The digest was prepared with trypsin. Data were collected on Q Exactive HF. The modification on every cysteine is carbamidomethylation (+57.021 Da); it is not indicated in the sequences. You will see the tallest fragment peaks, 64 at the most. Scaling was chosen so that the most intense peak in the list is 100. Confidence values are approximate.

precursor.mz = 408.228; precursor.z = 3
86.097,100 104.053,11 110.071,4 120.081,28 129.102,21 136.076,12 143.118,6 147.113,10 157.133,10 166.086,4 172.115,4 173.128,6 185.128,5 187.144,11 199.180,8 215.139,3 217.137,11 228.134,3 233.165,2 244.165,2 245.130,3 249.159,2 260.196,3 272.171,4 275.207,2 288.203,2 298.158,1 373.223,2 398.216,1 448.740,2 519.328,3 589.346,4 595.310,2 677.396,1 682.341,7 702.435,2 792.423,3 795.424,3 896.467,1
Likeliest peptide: GGIVTISWHPR
P(correct): 99%
Mods: none | Monoisotopic mass: 1221.6618 Da | Explained intensity: 46% | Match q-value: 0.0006
Matched peaks:
86.097  imm(L/I)
187.144  int(TI-CO)
682.341  y5
110.071  imm(H)
272.171  y2
215.139  int(TI)
228.134  b3
795.424  y6
595.310  y4
448.740  y7 2+
896.467  y7
298.158  y4 2+
398.216  y6 2+